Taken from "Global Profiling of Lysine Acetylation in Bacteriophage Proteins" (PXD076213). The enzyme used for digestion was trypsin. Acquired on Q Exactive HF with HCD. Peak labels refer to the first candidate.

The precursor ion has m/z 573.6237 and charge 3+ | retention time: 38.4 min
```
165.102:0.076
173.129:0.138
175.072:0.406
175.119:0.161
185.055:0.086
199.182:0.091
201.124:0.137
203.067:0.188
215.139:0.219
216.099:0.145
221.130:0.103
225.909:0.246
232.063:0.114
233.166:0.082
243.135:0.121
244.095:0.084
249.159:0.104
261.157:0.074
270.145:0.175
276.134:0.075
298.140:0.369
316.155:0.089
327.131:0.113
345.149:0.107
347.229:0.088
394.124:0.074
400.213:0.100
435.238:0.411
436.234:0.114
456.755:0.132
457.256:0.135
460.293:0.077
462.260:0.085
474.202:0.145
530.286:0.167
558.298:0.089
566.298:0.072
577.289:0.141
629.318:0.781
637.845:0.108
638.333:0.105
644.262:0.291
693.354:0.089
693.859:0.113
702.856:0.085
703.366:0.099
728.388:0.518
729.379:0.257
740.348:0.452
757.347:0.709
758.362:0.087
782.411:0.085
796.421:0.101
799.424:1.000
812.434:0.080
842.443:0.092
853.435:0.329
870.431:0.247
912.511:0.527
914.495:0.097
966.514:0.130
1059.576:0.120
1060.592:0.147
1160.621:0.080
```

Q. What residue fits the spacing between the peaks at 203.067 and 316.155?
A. The spacing comes out at 113.088. That corresponds to leucine or isoleucine (L/I), residue mass 113.084.

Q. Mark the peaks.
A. y1 +R at 175.12 | y3 +PY at 435.24 | y5 +GH at 629.32 | y6 +V at 728.39 | y7 +A at 799.42 | y7^2 at 400.21 | y8 +L at 912.51 | y8^2 at 456.76 | y9 +F at 1059.58 | y9^2 at 530.29 | y10 +T at 1160.62 | y11^2 +N at 637.85 | b2 +DS at 203.07 | b3 +L at 316.16 | y12-18^2 at 693.35 | b2-18 at 185.06 | b3-18 at 298.14 | a2 at 175.07 | SL-28 internal at 173.13 | SL internal at 201.12 | LE-28 internal at 215.14 | NT internal at 216.10 | LE internal at 243.14 | EN internal at 244.10 | y8^2 13C at 457.26 | y12-18^2 13C at 693.86

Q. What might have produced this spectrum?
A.
1. DSLENTFLAVGHPYR - 0.99